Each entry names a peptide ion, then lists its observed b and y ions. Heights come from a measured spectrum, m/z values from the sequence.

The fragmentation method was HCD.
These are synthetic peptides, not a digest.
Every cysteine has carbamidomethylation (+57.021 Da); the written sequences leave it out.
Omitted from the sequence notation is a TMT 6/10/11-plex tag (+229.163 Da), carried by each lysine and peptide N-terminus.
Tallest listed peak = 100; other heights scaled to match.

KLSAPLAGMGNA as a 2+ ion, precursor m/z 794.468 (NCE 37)
	204.098 [9] "y2"
	261.119 [5] "y3"
	392.160 [2] "y4"
	449.181 [2] "y5"
	520.218 [2] "y6"
	534.863 [87] "b6 2+"
	570.381 [61] "b7 2+"
	587.428 [34] "b1"
	598.892 [100] "b8 2+"
	664.412 [8] "b9 2+"
	692.923 [12] "b10 2+"
	700.512 [15] "b2"
	730.355 [2] "y8"
	749.944 [5] "b11 2+"
	787.544 [26] "b3"
	858.581 [39] "b4"
	955.634 [3] "b5"
	1068.718 [11] "b6"
	1139.755 [7] "b7"
	1196.777 [10] "b8"

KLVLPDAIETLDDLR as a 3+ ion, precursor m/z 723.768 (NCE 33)
	175.119 [8] "y1"
	288.203 [95] "y2"
	294.218 [5] "b1 2+"
	350.760 [17] "b2 2+"
	400.294 [83] "b3 2+"
	403.230 [14] "y3"
	456.836 [100] "b4 2+"
	505.362 [3] "b5 2+"
	518.257 [3] "y4"
	562.876 [46] "b6 2+"
	587.428 [3] "b1"
	598.394 [27] "b7 2+"
	629.320 [7] "y11 2+"
	631.341 [3] "y5"
	654.936 [17] "b8 2+"
	685.862 [2] "y12 2+"
	700.512 [3] "b2"
	719.458 [21] "b9 2+"
	732.389 [10] "y6"
	769.982 [7] "b10 2+"
	799.581 [8] "b3"
	861.431 [10] "y7"
	884.037 [5] "b12 2+"
	912.665 [11] "b4"
	941.551 [17] "b13 2+"
	974.515 [4] "y8"
	1045.552 [9] "y9"
	1124.744 [1] "b6"
	1160.579 [3] "y10"
	1195.781 [1] "b7"
	1257.632 [17] "y11"
	1370.716 [4] "y12"

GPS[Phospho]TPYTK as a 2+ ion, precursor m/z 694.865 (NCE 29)
	287.192 [80] "b1"
	369.223 [3] "y4 2+"
	376.276 [39] "y1"
	384.244 [6] "b2"
	477.323 [22] "y2"
	551.243 [27] "b3"
	551.773 [2] "y7 2+"
	640.387 [7] "y3"
	652.290 [17] "b4"
	737.440 [100] "y4"
	838.487 [71] "y5"
	1102.538 [4] "y7"

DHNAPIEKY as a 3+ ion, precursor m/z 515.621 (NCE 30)
	182.081 [2] "y1"
	241.632 [4] "b2 2+"
	298.653 [100] "b3 2+"
	334.172 [92] "b4 2+"
	345.197 [4] "b1"
	382.698 [15] "b5 2+"
	439.240 [9] "b6 2+"
	439.763 [65] "y5 2+"
	475.281 [5] "y6 2+"
	482.256 [19] "b2"
	503.761 [4] "b7 2+"
	539.339 [21] "y2"
	596.299 [19] "b3"
	667.336 [53] "b4"
	668.382 [50] "y3"
	781.466 [16] "y4"
	878.518 [43] "y5"
	949.556 [2] "y6"

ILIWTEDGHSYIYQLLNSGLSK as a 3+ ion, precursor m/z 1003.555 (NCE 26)
	376.276 [33] "y1"
	463.308 [33] "y2"
	633.413 [33] "y4"
	691.369 [50] "b10 2+"
	720.445 [50] "y5"
	772.901 [50] "b11 2+"
	829.443 [100] "b12 2+"
	834.488 [83] "y6"
	910.975 [50] "b13 2+"
	947.572 [50] "y7"
	975.004 [100] "b14 2+"
	1031.546 [100] "b15 2+"
	1060.656 [33] "y8"
	1088.088 [50] "b16 2+"
	1145.109 [17] "b17 2+"
	1351.778 [17] "y10"

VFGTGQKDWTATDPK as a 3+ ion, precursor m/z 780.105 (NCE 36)
	329.239 [13] "b1"
	376.276 [11] "y1"
	473.328 [100] "y2"
	476.307 [5] "b2"
	533.328 [2] "b3"
	588.355 [3] "y3"
	588.861 [3] "b7 2+"
	634.376 [3] "b4"
	646.374 [26] "b8 2+"
	689.403 [2] "y4"
	691.398 [2] "b5"
	739.414 [4] "b9 2+"
	760.440 [4] "y5"
	789.938 [5] "b10 2+"
	819.456 [2] "b6"
	825.456 [3] "b11 2+"
	852.970 [1] "y11 2+"
	861.488 [3] "y6"
	875.980 [2] "b12 2+"
	903.494 [1] "y12 2+"
	932.004 [2] "y13 2+"
	933.494 [31] "b13 2+"
	1005.538 [4] "y14 2+"
	1047.567 [5] "y7"
	1162.594 [1] "y8"
	1291.741 [2] "b8"

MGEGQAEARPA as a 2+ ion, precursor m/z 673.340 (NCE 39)
	187.108 [100] "y2"
	343.209 [16] "y3"
	361.211 [35] "b1"
	414.246 [84] "y4"
	418.232 [13] "b2"
	543.289 [4] "y5"
	547.275 [28] "b3"
	580.290 [47] "b9 2+"
	604.296 [12] "b4"
	614.326 [6] "y6"
	628.816 [3] "b10 2+"
	732.355 [29] "b5"
	742.384 [2] "y7"
	799.406 [21] "y8"
	803.392 [23] "b6"
	928.448 [3] "y9"
	932.435 [27] "b7"
	985.470 [21] "y10"
	1003.472 [10] "b8"

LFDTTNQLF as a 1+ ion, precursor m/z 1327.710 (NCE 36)
	166.086 [1] "y1"
	343.254 [43] "b1"
	490.323 [21] "b2"
	605.350 [100] "b3"
	706.397 [23] "b4"
	807.445 [14] "b5"
	921.488 [24] "b6"
	1049.547 [15] "b7"
	1162.631 [2] "b8"

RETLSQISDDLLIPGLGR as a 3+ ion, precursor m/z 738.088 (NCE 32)
	175.119 [4] "y1"
	232.140 [2] "y2"
	250.153 [14] "y5 2+"
	258.161 [2] "b2 2+"
	306.695 [2] "y6 2+"
	308.684 [1] "b3 2+"
	365.226 [2] "b4 2+"
	402.246 [6] "y4"
	408.742 [3] "b5 2+"
	472.772 [32] "b6 2+"
	499.299 [100] "y5"
	515.314 [13] "b2"
	529.314 [21] "b7 2+"
	572.830 [14] "b8 2+"
	612.383 [28] "y6"
	630.343 [36] "b9 2+"
	687.857 [92] "b10 2+"
	725.467 [31] "y7"
	729.446 [2] "b4"
	744.399 [57] "b11 2+"
	800.941 [49] "b12 2+"
	816.478 [2] "b5"
	838.551 [16] "y8"
	857.483 [19] "b13 2+"
	944.536 [8] "b6"
	953.578 [10] "y9"
	1057.620 [2] "b7"
	1068.605 [6] "y10"
	1155.637 [13] "y11"
	1268.721 [2] "y12"
	1374.706 [2] "b10"
	1487.790 [1] "b11"
	1600.874 [1] "b12"

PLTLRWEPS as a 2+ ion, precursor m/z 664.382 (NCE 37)
	106.050 [6] "y1"
	203.103 [71] "y2"
	405.774 [51] "b5 2+"
	440.307 [20] "b2"
	498.813 [8] "b6 2+"
	541.355 [37] "b3"
	563.335 [100] "b7 2+"
	611.861 [13] "b8 2+"
	654.439 [24] "b4"
	674.326 [11] "y5"
	787.410 [9] "y6"
	810.540 [6] "b5"
	888.457 [19] "y7"
	1001.541 [19] "y8"
	1125.662 [14] "b7"